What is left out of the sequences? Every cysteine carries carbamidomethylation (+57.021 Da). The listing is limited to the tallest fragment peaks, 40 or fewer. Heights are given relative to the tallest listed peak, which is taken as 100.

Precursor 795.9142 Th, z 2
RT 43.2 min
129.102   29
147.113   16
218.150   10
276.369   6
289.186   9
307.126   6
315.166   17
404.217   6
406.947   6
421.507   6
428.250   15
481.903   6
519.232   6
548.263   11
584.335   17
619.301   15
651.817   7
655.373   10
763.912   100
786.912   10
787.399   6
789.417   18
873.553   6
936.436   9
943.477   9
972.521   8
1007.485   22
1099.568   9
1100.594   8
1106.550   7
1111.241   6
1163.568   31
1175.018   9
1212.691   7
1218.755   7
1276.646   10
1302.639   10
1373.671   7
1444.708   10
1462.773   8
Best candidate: KADIGVAM(ox)GIAGSDAAK
Estimated probability: 0.99
Elemental formula: C66H115N19O24S
Monoisotopic mass: 1589.8083 Da
Intensity explained: 85%
Backbone bonds with an ion: 13 of 16
Neutral mass: 1589.814 Da
Stretches of unproven order: K1-D3, G9-I10
Assignments: 129.10 y1-H2O; 147.11 y1; 218.15 y2; 289.19 y3; 315.17 b3; 404.22 y4; 428.25 b4; 548.26 y6; 584.34 b6; 619.30 y7; 651.82 b14^2; 655.37 b7; 763.91 parent-CH4SO^2; 786.91 parent-H2O^2; 787.40 parent-NH3^2; 789.42 y9; 936.44 y10; 943.48 y11-CH4SO; 972.52 b10; 1007.49 y11; 1099.57 y13-CH4SO; 1100.59 b12; 1106.55 y12; 1163.57 y13; 1276.65 y14; 1302.64 b14; 1373.67 b15; 1444.71 b16

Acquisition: Source organism: Homo sapiens. Proteins were proteolysed with trypsin. Precursor fragmentation: HCD.